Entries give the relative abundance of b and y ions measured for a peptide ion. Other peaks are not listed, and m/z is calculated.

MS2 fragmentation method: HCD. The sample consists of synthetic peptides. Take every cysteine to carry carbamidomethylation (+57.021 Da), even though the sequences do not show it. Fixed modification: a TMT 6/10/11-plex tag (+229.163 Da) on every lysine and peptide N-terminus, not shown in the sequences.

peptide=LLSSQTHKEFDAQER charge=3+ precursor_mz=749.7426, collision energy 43
175.119=10000 (y1),252.132=500 (y4^2+),304.162=1200 (y2),343.254=9302 (b1)
432.220=400 (y3),456.338=3799 (b2),503.257=8901 (y4),543.370=3201 (b3)
618.284=800 (y5),630.402=1700 (b4),758.461=1500 (b5),765.353=900 (y6)
815.472=500 (b10^2+),859.509=1000 (b6),894.395=700 (y7),996.568=400 (b7)

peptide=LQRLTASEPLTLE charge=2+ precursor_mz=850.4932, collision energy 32
148.060=900 (y1),261.145=1500 (y2),343.254=800 (b1),362.192=600 (y3)
456.795=200 (b6^2+),500.311=600 (b7^2+),564.832=5698 (b8^2+),572.329=2300 (y5)
613.359=5298 (b9^2+),627.414=400 (b3),669.901=7500 (b10^2+),720.425=10000 (b11^2+)
776.967=3999 (b12^2+),912.583=300 (b6),999.615=500 (b7),1128.657=5000 (b8)
1338.794=1600 (b10),1357.732=500 (y12),1439.842=900 (b11)

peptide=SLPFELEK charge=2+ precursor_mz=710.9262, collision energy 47
317.202=10000 (b1),376.276=2800 (y1),430.286=3000 (b2),505.318=1300 (y2)
527.339=300 (b3),618.402=1200 (y3),674.407=600 (b4),747.445=600 (y4)
803.450=900 (b5),894.513=500 (y5),916.534=100 (b6),991.566=800 (y6)

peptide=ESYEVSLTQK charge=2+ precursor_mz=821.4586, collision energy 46
359.213=8101 (b1),376.276=3101 (y1),446.245=6699 (b2),504.334=1000 (y2)
605.382=1400 (y3),609.308=4399 (b3),738.351=10000 (b4),805.498=400 (y5)
837.419=2400 (b5),924.451=1700 (b6)

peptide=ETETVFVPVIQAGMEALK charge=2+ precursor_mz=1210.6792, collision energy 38
359.213=2200 (b1),376.276=4099 (y1),460.260=1000 (b2),489.360=1899 (y2)
560.397=2700 (y3),589.303=3101 (b3),689.440=1200 (y4),690.351=5298 (b4)
789.419=7598 (b5),820.480=600 (y5),877.501=2100 (y6),936.488=10000 (b6)
948.539=1801 (y7),1035.556=5898 (b7),1076.597=1200 (y8),1189.681=1100 (y9)
1231.677=500 (b9),1385.802=3999 (y11),1484.871=500 (y12),1631.939=400 (y13)

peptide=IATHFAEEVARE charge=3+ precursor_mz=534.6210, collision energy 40
148.060=100 (y1),304.162=400 (y2),326.703=5601 (b4^2+),343.254=1500 (b1)
375.199=700 (y3),400.237=1100 (b5^2+),414.291=3899 (b2),435.755=700 (b6^2+)
474.267=2100 (y4),500.277=600 (b7^2+),515.339=10000 (b3),544.262=200 (y9^2+)
564.798=400 (b8^2+),603.310=2500 (y5),652.398=2200 (b4),732.352=2100 (y6)
803.389=4099 (y7),950.458=1801 (y8)

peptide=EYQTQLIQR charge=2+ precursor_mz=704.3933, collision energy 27
175.119=10000 (y1),303.178=2000 (y2),359.213=9600 (b1),416.262=1100 (y3)
522.276=3301 (b2),529.346=1400 (y4),650.335=4700 (b3),657.404=1600 (y5)
751.382=2500 (b4),758.452=2900 (y6),879.441=6401 (b5),886.510=2900 (y7)
992.525=7998 (b6),1049.574=8101 (y8),1105.609=6001 (b7),1233.668=3799 (b8)

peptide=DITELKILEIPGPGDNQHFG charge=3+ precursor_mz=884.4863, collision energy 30
223.108=100 (y2),345.197=600 (b1),360.167=1899 (y3),458.281=200 (b2)
488.225=100 (y4),513.225=300 (y10^2+),559.329=100 (b3),579.860=1100 (b6^2+)
602.268=600 (y5),636.402=1700 (b7^2+),688.371=400 (b4),692.944=2000 (b8^2+)
757.466=8398 (b9^2+),801.456=1500 (b5),814.008=10000 (b10^2+),862.534=500 (b11^2+)
871.369=400 (y8),891.045=1600 (b12^2+),928.391=300 (y9),1082.617=600 (b16^2+)
1146.646=1801 (b17^2+),1271.797=100 (b7),1380.654=100 (y13),1513.924=400 (b9)
1627.008=700 (b10)

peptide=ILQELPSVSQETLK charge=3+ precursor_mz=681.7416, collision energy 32
343.254=750 (b1),376.276=6499 (y1),456.338=750 (b2),489.360=3501 (y2)
584.397=1000 (b3),590.407=5249 (y3),609.351=1500 (y9^2+),713.440=6250 (b4)
719.450=3750 (y4),826.524=10000 (b5),847.509=1500 (y5),934.541=3000 (y6)
1010.608=1500 (b7),1033.609=250 (y7),1109.677=1500 (b8),1196.709=750 (b9)
1217.694=750 (y9)

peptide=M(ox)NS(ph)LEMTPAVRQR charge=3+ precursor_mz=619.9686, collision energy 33
175.119=4399 (y1),230.143=300 (y3^2+),279.677=400 (y4^2+),303.178=1100 (y2)
363.722=8701 (y6^2+),377.206=1700 (b1),414.246=3000 (y7^2+),459.279=400 (y3)
479.766=10000 (y8^2+),491.249=500 (b2),544.287=2200 (y9^2+),600.830=7700 (y10^2+)
629.384=500 (y5),726.437=3401 (y6),827.485=900 (y7),900.374=1700 (b5)

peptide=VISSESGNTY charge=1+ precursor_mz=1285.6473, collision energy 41
182.081=100 (y1),283.129=100 (y2),329.239=10000 (b1),442.323=3401 (b2)
529.355=2500 (b3),616.387=1200 (b4),745.429=1000 (b5),832.461=400 (b6)
889.483=200 (b7),1003.526=200 (b8)